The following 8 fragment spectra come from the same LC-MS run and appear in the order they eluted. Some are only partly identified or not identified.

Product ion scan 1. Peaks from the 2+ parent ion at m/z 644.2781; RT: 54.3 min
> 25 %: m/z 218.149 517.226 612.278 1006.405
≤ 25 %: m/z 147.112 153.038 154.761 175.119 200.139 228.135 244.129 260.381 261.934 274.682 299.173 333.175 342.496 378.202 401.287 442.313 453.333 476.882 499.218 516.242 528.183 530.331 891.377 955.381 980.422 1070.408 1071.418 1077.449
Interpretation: SGVM(+15.99)DGAALDDAK with a sodium ion in place of a proton (+21.982 Da) (unlocalised) (prob. 0.40); alternatively something unlisted (prob. 0.60)
Explained peaks:
m/z 147.112: y1
m/z 200.139: y2-H2O
m/z 218.149: y2
m/z 244.129: b3
m/z 333.175: y3
m/z 612.278: parent-CH4SO++
m/z 891.377: b10-CH4SO
m/z 955.381: b10
m/z 980.422: y10-CH4SO
m/z 1006.405: b11-CH4SO
m/z 1070.408: b11
m/z 1071.418: b11 isotope
m/z 1077.449: b12-CH4SO

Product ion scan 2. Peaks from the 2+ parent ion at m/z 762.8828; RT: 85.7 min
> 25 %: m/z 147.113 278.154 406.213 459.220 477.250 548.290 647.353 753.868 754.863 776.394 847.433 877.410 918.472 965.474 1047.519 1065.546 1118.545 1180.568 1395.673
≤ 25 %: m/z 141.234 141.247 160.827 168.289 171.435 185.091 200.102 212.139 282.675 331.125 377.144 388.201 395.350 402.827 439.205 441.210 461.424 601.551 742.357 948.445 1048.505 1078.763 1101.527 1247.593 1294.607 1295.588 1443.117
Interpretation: KTNDFAAEVAAQMK at M+1 (prob. 0.99)
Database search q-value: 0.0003
Protein's organism: Bdellovibrio bacteriovorus
Explained peaks:
m/z 147.113: y1
m/z 200.102: internal AQ
m/z 212.139: b2-H2O
m/z 278.154: y2
m/z 331.125: internal TND
m/z 377.144: internal NDF
m/z 388.201: y3-H2O
m/z 406.213: y3
m/z 439.205: b8++
m/z 441.210: b4-H2O
m/z 459.220: b4
m/z 477.250: y4
m/z 548.290: y5
m/z 647.353: y6
m/z 753.868: parent-NH3++
m/z 776.394: y7
m/z 847.433: y8
m/z 877.410: b8
m/z 918.472: y9
m/z 1047.519: b10
m/z 1048.505: y10-NH3
m/z 1065.546: y10
m/z 1101.527: b11-NH3
m/z 1118.545: b11
m/z 1180.568: y11
m/z 1294.607: y12
m/z 1395.673: y13

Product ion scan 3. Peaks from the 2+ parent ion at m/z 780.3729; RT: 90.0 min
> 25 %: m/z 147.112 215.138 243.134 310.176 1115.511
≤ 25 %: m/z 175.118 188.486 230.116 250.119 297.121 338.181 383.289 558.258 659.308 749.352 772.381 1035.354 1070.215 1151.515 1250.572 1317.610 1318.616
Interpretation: IETTPDMVQNVYK and a sodium ion in place of a proton (+21.982 Da), position not fixed by the fragments (prob. 0.40); alternatively something unlisted (prob. 0.60)
Explained peaks:
m/z 147.112: y1
m/z 215.138: a2
m/z 243.134: b2
m/z 310.176: y2
m/z 558.258: y9++
m/z 659.308: y11++
m/z 1115.511: y9
m/z 1151.515: b10
m/z 1250.572: b11
m/z 1317.610: y11
m/z 1318.616: y11 isotope

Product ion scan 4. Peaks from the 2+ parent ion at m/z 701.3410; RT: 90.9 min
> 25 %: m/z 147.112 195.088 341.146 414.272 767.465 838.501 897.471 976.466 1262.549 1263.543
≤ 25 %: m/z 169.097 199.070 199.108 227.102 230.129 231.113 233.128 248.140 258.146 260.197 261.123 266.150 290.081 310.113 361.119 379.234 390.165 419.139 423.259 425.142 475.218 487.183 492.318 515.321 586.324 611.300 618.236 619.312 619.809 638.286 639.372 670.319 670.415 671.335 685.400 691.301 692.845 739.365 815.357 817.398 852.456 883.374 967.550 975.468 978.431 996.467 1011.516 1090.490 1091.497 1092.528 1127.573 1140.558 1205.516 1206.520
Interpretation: YPENPDVYYIK at M+1 (prob. 0.99)
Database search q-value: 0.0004
Explained peaks:
m/z 147.112: y1
m/z 233.128: a2
m/z 260.197: y2
m/z 261.123: b2
m/z 341.146: internal PEN
m/z 390.165: b3
m/z 423.259: y3
m/z 475.218: internal PDVY
m/z 487.183: b4-NH3
m/z 586.324: y4
m/z 619.312: y10++
m/z 619.809: y10++ isotope
m/z 638.286: internal PDVYY
m/z 815.357: b7
m/z 897.471: y7
m/z 1011.516: y8
m/z 1140.558: y9

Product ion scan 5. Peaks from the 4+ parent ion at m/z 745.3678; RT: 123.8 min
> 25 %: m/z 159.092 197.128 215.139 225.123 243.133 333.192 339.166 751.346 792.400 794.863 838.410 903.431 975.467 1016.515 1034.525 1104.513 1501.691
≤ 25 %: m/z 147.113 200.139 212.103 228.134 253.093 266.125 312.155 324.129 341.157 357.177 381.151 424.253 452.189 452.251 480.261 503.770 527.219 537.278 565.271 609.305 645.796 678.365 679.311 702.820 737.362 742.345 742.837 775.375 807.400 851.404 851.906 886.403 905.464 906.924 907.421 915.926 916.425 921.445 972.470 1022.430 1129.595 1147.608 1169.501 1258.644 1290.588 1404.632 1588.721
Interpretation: ELNLADHQIIELSPNWEHTQEFWK at M+1 (prob. 0.99)
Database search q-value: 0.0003
Protein's organism: Bdellovibrio bacteriovorus
Explained peaks:
m/z 147.113: y1
m/z 159.092: Imm-W
m/z 200.139: internal LN-CO
m/z 212.103: internal PN
m/z 215.139: a2
m/z 225.123: b2-H2O
m/z 228.134: internal LN
m/z 243.133: b2
m/z 253.093: internal DH
m/z 266.125: internal HQ
m/z 324.129: internal ADH
m/z 333.192: y2
m/z 339.166: b3-H2O
m/z 357.177: b3
m/z 381.151: internal DHQ
m/z 452.189: internal ADHQ
m/z 452.251: b4-H2O
m/z 480.261: y3
m/z 609.305: y4
m/z 645.796: y9++
m/z 702.820: y10++
m/z 737.362: y5
m/z 742.345: y11-H2O++
m/z 742.837: y11-NH3++
m/z 751.346: y11++
m/z 775.375: b7-H2O
m/z 794.863: y12++
m/z 838.410: y6
m/z 851.404: y13++
m/z 851.906: y13++ isotope
m/z 903.431: b8-H2O
m/z 906.924: y14-H2O++
m/z 907.421: y14-NH3++
m/z 915.926: y14++
m/z 916.425: y14++ isotope
m/z 921.445: b8
m/z 972.470: y15++
m/z 975.467: y7
m/z 1016.515: b9-H2O
m/z 1034.525: b9
m/z 1104.513: y8
m/z 1129.595: b10-H2O
m/z 1147.608: b10
m/z 1258.644: b11-H2O
m/z 1290.588: y9
m/z 1404.632: y10
m/z 1501.691: y11
m/z 1588.721: y12

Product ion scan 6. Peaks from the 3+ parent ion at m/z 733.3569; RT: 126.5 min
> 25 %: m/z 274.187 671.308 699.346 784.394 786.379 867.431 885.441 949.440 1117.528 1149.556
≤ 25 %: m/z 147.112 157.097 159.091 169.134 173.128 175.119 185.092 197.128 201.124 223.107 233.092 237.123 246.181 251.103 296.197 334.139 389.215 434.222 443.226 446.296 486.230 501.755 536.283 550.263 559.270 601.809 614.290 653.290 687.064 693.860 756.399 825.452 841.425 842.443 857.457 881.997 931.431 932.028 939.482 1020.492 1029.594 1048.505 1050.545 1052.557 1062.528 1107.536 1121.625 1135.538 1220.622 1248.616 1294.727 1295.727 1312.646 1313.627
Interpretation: VRDDQGLTYSIYSYFDVR at M+1 (prob. 0.99)
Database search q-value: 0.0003
Protein's organism: Bdellovibrio bacteriovorus
Explained peaks:
m/z 173.128: internal SI-CO
m/z 175.119: y1
m/z 201.124: internal SI
m/z 223.107: internal YS-CO
m/z 233.092: internal YS-H2O
m/z 251.103: internal YS
m/z 274.187: y2
m/z 389.215: y3
m/z 434.222: b8-H2O++
m/z 443.226: b8++
m/z 486.230: b4
m/z 536.283: y4
m/z 559.270: b10-H2O++
m/z 614.290: b5
m/z 671.308: b6
m/z 699.346: y5
m/z 756.399: a7
m/z 784.394: b7
m/z 786.379: y6
m/z 867.431: b8-H2O
m/z 885.441: b8
m/z 931.431: y7-H2O
m/z 949.440: y7
m/z 1048.505: b9
m/z 1062.528: y8
m/z 1107.536: a10
m/z 1117.528: b10-H2O
m/z 1135.538: b10
m/z 1149.556: y9
m/z 1220.622: a11
m/z 1248.616: b11

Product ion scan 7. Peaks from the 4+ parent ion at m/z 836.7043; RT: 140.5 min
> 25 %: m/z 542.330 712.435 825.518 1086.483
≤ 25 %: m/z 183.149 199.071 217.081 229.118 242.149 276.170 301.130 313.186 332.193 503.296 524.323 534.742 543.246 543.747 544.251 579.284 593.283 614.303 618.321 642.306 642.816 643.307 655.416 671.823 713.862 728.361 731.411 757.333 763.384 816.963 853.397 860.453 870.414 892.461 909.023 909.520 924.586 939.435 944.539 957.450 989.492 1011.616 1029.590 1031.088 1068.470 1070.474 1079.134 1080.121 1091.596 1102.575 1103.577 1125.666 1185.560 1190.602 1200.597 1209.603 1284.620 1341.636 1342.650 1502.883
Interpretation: YHQNVDLSEVVGLAALMTFKNSVLGLPLGGAK at M+2 (prob. 0.99)
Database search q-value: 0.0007
Explained peaks:
m/z 199.071: internal SE-H2O
m/z 217.081: internal SE
m/z 229.118: internal DL
m/z 242.149: internal GLA
m/z 276.170: internal FK
m/z 301.130: b2
m/z 313.186: internal GLAA
m/z 332.193: y4
m/z 534.742: b9-H2O++
m/z 542.330: y6
m/z 543.747: b9++
m/z 544.251: b9++ isotope
m/z 593.283: b10++
m/z 614.303: a5
m/z 642.306: b5
m/z 642.816: b11++
m/z 643.307: b5 isotope
m/z 655.416: y7
m/z 712.435: y8
m/z 757.333: b6
m/z 763.384: b14++
m/z 816.963: y16++
m/z 825.518: y9
m/z 853.397: b7-NH3
m/z 870.414: b7
m/z 909.023: y18++
m/z 909.520: y18++ isotope
m/z 924.586: y10
m/z 939.435: b8-H2O
m/z 944.539: y19++
m/z 957.450: b8
m/z 1011.616: y11
m/z 1029.590: y21++
m/z 1068.470: b9-H2O
m/z 1079.134: y22++
m/z 1086.483: b9
m/z 1125.666: y12
m/z 1185.560: b10
m/z 1200.597: b22-H2O++
m/z 1209.603: b22++
m/z 1284.620: b11
m/z 1341.636: b12
m/z 1342.650: b12 isotope

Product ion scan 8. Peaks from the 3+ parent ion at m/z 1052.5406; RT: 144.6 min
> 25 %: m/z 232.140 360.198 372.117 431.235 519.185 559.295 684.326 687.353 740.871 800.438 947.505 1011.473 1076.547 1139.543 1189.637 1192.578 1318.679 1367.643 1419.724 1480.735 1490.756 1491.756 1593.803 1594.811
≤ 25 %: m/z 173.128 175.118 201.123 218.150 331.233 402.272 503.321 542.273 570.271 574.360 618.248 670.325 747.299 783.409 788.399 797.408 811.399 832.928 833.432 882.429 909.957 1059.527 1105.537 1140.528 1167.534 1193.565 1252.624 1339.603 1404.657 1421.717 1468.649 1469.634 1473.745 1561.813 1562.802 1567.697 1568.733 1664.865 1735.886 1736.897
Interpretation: SLSSEVAHAEGALDILAATELEFLQQAQGR at M+1 (prob. 0.99)
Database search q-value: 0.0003
Protein's organism: Bdellovibrio bacteriovorus
Explained peaks:
m/z 173.128: a2
m/z 175.118: y1
m/z 201.123: b2
m/z 232.140: y2
m/z 360.198: y3
m/z 431.235: y4
m/z 542.273: y5-NH3
m/z 559.295: y5
m/z 570.271: b12++
m/z 670.325: y6-NH3
m/z 684.326: b14++
m/z 687.353: y6
m/z 740.871: b15++
m/z 783.409: y7-NH3
m/z 788.399: b16-H2O++
m/z 797.408: b16++
m/z 800.438: y7
m/z 811.399: b8
m/z 832.928: b17++
m/z 833.432: b17++ isotope
m/z 882.429: b9
m/z 909.957: b19-H2O++
m/z 947.505: y8
m/z 1011.473: b10
m/z 1059.527: y9-NH3
m/z 1076.547: y9
m/z 1139.543: b12
m/z 1189.637: y10
m/z 1252.624: b13
m/z 1318.679: y11
m/z 1367.643: b14
m/z 1419.724: y12
m/z 1473.745: y13-NH3
m/z 1480.735: b15
m/z 1490.756: y13
m/z 1491.756: y13 isotope
m/z 1561.813: y14
m/z 1593.803: b16
m/z 1594.811: b16 isotope
m/z 1664.865: b17
m/z 1735.886: b18
m/z 1736.897: b18 isotope

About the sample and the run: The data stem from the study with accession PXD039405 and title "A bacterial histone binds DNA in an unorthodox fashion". Sample conditions: organism: Bdellovibrio bacteriovorus; material: cells; extract: whole cell extract; method: Q Exactive, HCD, 120 min gradient. Proteins were cut into peptides with trypsin. Fragment ions were generated by HCD.